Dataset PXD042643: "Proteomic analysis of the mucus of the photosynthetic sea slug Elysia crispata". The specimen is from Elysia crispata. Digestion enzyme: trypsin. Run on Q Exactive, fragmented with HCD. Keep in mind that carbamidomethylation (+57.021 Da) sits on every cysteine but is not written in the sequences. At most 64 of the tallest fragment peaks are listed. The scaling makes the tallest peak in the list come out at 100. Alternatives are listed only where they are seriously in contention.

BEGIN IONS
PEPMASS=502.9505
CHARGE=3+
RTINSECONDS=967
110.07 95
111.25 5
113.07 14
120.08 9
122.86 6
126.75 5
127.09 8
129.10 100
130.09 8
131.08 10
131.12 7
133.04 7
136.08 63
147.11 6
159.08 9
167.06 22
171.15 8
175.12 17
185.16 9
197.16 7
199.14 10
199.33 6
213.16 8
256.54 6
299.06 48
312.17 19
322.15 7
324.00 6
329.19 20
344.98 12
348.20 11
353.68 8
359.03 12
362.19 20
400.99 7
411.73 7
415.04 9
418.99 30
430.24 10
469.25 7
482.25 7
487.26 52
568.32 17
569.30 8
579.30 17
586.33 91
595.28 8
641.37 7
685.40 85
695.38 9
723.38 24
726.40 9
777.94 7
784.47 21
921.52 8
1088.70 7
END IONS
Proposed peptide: KLESGAHVVVGTPGR
Probability correct: 99%
Competing matches: n/a
Formula: C65H111N21O20
Mass error: -1.2 ppm
Share of listed intensity explained: 53%
Source protein: RNA helicase (RRG08_005804, A0AAE0ZV37)
Protein positions: 154-168
Species: Elysia crispata
Order not fixed by the main ion series: K1-A6, P13-G14
Fragment assignments: immonium H at 110.07; internal GT-CO at 131.08; internal GT at 159.08; internal VV-CO at 171.15; y1 at 175.12; internal VV at 199.14; y3-NH3 at 312.17; y3 at 329.19; b7-NH3^2 at 353.68; b7^2 at 362.19; b8^2 at 411.73; y4 at 430.24; y5-H2O at 469.25; y5 at 487.26; b6-H2O at 568.32; b6-NH3 at 569.30; b6 at 586.33; y7 at 685.40; a7 at 695.38; b7 at 723.38; y8 at 784.47; b9 at 921.52